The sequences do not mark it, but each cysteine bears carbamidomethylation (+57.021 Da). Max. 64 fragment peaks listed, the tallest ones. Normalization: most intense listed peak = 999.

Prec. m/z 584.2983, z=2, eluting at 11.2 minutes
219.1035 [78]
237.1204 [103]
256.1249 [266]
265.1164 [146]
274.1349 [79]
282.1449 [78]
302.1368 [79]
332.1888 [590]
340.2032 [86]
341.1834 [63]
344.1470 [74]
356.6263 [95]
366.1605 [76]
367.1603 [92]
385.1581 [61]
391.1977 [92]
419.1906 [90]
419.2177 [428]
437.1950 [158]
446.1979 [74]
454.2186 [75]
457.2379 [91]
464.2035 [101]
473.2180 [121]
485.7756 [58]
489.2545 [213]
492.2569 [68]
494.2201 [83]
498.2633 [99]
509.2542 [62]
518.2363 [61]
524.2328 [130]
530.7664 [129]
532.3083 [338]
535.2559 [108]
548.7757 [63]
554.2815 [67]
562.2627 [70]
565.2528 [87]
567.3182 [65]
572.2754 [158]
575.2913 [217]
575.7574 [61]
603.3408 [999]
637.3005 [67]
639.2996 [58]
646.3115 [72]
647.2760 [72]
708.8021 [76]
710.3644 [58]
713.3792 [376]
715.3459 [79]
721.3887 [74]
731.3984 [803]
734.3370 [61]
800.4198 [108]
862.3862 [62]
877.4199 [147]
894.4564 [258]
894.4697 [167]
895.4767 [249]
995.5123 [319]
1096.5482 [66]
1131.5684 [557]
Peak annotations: 332.1888 (y4); 419.2177 (y5 +S); 532.3083 (y6 +I); 603.3408 (y7 +A); 731.3984 (y8 +Q); 894.4697 (y9 +Y); 995.5123 (y10 +T); 498.2633 (y10²⁺); 1096.5482 (y11 +T); 548.7757 (y11²⁺); 274.1349 (b3 +ATT); 437.1950 (b4 +Y); 565.2528 (b5 +Q); 713.3792 (y8-H2O); 877.4199 (y9-NH3); 489.2545 (y10-H2O²⁺); 256.1249 (b3-H2O); 419.1906 (b4-H2O); 575.2913 (precursor-H2O²⁺); 237.1204 (internal TY-CO); 265.1164 (internal TY); 366.1605 (internal TTY); 494.2201 (internal TTYQ)
Best match: ATTYQAISGAGK 99%
Modifications: none; Formula: C50H82N14O18; Explained intensity: 59%; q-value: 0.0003; Termini: one end was not made by the enzyme; Order not fixed by the main ion series: G9-K12

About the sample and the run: Enzyme: trypsin.